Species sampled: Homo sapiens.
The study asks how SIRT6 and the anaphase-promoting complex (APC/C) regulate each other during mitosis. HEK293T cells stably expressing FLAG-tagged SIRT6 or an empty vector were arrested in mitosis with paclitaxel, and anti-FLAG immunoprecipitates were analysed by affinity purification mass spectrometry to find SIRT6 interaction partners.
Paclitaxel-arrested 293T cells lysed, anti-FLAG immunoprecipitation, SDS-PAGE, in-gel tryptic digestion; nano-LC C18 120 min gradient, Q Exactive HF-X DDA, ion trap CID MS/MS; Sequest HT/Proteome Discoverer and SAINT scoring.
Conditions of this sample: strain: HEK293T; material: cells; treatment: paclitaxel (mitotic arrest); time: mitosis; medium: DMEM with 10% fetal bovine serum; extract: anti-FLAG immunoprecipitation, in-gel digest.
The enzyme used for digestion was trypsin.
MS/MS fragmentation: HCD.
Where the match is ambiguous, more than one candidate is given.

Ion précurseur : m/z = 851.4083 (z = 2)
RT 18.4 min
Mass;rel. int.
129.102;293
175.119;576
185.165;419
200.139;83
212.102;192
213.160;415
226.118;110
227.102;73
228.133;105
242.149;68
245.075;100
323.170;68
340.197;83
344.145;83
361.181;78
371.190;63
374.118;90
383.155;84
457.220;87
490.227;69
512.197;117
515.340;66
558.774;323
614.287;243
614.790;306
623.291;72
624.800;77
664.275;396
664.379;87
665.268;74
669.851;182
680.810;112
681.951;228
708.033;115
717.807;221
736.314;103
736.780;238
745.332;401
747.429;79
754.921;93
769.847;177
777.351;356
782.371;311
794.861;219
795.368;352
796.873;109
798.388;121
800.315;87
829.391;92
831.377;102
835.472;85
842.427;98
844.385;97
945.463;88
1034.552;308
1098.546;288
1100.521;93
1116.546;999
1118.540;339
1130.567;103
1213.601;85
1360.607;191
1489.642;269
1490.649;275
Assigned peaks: 175.119 [y1] | 185.165 [a2] | 212.102 [internal-PN] | 213.160 [b2] | 227.102 [internal-EP] | 245.075 [internal-ED] | 340.197 [internal-PNK] | 344.145 [internal-VED] | 361.181 [y3] | 374.118 [internal-EDE] | 490.227 [y4] | 558.774 [y9++] | 614.287 [y10-H2O++] | 614.790 [y10-NH3++] | 623.291 [y10++] | 664.275 [y5] | 680.810 [y11++] | 736.314 [y12-H2O++] | 745.332 [y12++] | 777.351 [y6] | 794.861 [y13++] | 795.368 [y13++ 13C] | 1098.546 [y9-H2O] | 1116.546 [y9] | 1360.607 [y11] | 1489.642 [y12] | 1490.649 [y12 13C]
Shortlist:
* IVEDEPNKIC[Propionamide]EADR, 90%
Modifications: propionamide on C10
Formula: C70H116N20O27S
Calculated mass: 1700.8039 Da
From protein: Exportin-2 (CSE1L, P55060)
Organism: Homo sapiens
Order not shown by the fragments: P6-K8, A12-D13